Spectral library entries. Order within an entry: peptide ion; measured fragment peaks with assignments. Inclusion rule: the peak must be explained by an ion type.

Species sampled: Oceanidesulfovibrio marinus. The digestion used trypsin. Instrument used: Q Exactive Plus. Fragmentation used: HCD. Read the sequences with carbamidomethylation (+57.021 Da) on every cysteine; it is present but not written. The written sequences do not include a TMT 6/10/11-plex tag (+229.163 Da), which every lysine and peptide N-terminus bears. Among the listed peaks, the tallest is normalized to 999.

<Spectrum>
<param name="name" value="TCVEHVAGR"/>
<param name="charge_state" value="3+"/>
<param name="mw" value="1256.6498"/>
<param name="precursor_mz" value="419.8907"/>
<mz>102.055 110.071 112.087 158.092 175.119 209.139 215.113 230.170 232.141 237.134 249.098 267.109 270.157 286.151 303.177 331.219 402.245 413.886 428.712 463.255 491.248 539.307 562.321 590.316 650.336 668.346 691.361 719.358 856.422</mz>
<ab>123 999 67 140 385 60 61 123 69 65 52 35 234 47 569 58 648 81 326 31 359 275 126 196 24 92 73 459 28</ab>
<label>"Imm-E" "Imm-H" "Imm-R-NH3" "y1-NH3" "y1" "int. HV-CO" "y2-NH3" "whole tag" "y2" "int. HV" "int. EH-H2O" "int. EH" "y5 2+" "y3-NH3" "y3" "b1" "y4" "precursor-H2O 3+" "b5 2+" "a2" "b2" "y5" "a3" "b3" "y6-H2O" "y6" "a4" "b4" "b5"</label>
</Spectrum>
How sure: very strong

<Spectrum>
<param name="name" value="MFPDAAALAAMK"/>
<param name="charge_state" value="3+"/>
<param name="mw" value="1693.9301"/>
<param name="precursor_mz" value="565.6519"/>
<mz>104.053 115.087 120.081 143.081 157.133 185.128 213.087 230.170 254.161 256.165 284.123 361.210 376.275 507.316 508.277 578.353 649.390 720.358 762.473 791.395 862.432 905.472 933.470</mz>
<ab>46 48 255 53 112 148 32 256 32 66 30 44 824 874 158 999 670 319 117 505 378 42 713</ab>
<label>"Imm-M" "int. AA-CO" "Imm-F" "int. AA" "int. AL-CO" "int. AL" "int. PD" "whole tag" "y2 2+" "int. AAL" "int. PDA" "b1" "y1" "y2" "b2" "y3" "y4" "b4" "y5" "b5" "b6" "a7" "b7"</label>
</Spectrum>
How sure: very strong